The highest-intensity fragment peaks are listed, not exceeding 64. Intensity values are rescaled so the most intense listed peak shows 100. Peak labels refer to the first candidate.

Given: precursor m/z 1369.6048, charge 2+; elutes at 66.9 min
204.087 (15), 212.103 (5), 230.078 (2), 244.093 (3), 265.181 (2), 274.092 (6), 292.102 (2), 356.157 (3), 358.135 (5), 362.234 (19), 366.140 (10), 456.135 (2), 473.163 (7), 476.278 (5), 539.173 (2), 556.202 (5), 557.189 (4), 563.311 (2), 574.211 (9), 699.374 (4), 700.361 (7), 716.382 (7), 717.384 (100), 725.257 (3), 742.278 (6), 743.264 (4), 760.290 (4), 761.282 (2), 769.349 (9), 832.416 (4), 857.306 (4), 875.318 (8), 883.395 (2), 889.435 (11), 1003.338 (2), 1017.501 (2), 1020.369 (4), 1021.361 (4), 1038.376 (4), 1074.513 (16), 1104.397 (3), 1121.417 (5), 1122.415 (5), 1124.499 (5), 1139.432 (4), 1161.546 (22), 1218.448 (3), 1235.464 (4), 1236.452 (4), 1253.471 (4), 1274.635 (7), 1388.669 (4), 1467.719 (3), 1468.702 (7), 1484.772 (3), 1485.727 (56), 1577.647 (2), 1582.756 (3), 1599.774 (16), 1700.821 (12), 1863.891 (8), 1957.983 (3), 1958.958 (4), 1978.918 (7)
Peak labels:
265.181	y(2) +NK[+4.0251]
362.234	y(3) +P
476.278	y(4) +N
563.311	y(5) +S
717.384	y(7) +PG
832.416	y(8) +D
889.435	y(9) +G
1017.501	y(10) +Q
1074.513	y(11) +G
1161.546	y(12) +S
1274.635	y(13) +L
1388.669	y(14) +N
1485.727	y(15) +P
1599.774	y(16) +N
1700.821	y(17) +T
1863.891	y(18) +Y
1978.918	y(19) +D
230.078	b(2) +ND
358.135	b(3) +Q
473.163	b(4) +D
574.211	b(5) +T
760.290	b(6) +W
875.318	b(7) +D
1038.376	b(8) +Y
1139.432	b(9) +T
1253.471	b(10) +N
1577.647	b(13) +PNL
699.374	y(7)-H2O
700.361	y(7)-NH3
1467.719	y(15)-H2O
1468.702	y(15)-NH3
1582.756	y(16)-NH3
456.135	b(4)-NH3
556.202	b(5)-H2O
557.189	b(5)-NH3
742.278	b(6)-H2O
743.264	b(6)-NH3
857.306	b(7)-H2O
1020.369	b(8)-H2O
1021.361	b(8)-NH3
1121.417	b(9)-H2O
1122.415	b(9)-NH3
1235.464	b(10)-H2O
1236.452	b(10)-NH3
212.103	int(NP)
244.093	int(DQ)
356.157	int(PGSN)
Ranked matches: {"NDQDTWDYTNPNLSGQGDPGSNPNK[+4.0251]": "99%"}
Modifications: a SILAC label on K25
Calculated monoisotopic mass: 2737.1790 Da
Error: +5.9 ppm
Intensity explained: 84%
Bonds covered: 21 of 24
From protein: Heterogeneous nuclear ribonucleoprotein L (HNRNPL, P14866)
Species: Homo sapiens
Order not fixed by the main ion series: N1-D2, P19-G20, N24-K25

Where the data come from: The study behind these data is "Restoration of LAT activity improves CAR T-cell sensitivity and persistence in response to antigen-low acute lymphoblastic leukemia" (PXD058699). Sample source (organism): Homo sapiens. The sample: strain: Jurkat (CD22BBz CAR clone) co-incubated with NALM6; material: cells; time: 15 min co-incubation; extract: phosphopeptides (TiO2 and Fe-NTA enrichment); fraction: high pH fraction 6. Digestion enzyme: trypsin. The instrument was Q Exactive HF-X, and the fragmentation method was HCD.